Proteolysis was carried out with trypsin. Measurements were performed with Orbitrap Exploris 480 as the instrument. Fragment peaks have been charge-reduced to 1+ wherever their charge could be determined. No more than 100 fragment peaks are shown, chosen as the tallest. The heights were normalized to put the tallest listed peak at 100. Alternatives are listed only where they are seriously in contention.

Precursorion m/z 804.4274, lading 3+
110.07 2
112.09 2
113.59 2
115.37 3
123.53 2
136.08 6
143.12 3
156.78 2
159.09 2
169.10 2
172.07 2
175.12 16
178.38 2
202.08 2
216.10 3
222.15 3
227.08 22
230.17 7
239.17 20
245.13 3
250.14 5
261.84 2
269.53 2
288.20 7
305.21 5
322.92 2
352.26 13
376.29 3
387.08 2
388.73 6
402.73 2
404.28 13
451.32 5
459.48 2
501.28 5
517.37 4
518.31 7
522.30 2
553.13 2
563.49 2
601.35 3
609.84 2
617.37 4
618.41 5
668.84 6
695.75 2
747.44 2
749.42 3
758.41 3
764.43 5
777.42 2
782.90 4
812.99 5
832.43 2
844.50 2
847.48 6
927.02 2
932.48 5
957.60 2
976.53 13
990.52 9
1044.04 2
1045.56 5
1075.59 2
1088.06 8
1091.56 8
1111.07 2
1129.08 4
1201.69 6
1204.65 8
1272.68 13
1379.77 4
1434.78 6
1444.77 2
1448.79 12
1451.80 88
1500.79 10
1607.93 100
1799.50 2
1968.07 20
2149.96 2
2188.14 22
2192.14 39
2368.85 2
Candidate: (+304.21)-VRDEM(+15.99)GLTNVEVMVPFVR
Certainty: confident
Formula: C99[13C]7H176N26[15N]2O31S2; Theoretical neutral mass: 2410.2673 Da; Explained intensity: 17%; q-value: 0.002
Annotation: 112.09 [Imm-R-NH3] | 175.12 [y1] | 305.21 [tag ion] | 376.29 [a1] | 402.73 [b4++] | 404.28 [b1] | 501.28 [y4-NH3] | 518.31 [y4] | 617.37 [y5] | 668.84 [b9++] | 782.90 [b11++] | 832.43 [b12++] | 847.48 [y7] | 976.53 [y8] | 1075.59 [y9] | 1272.68 [y11-H2O] | 1500.79 [b11-CH4SO]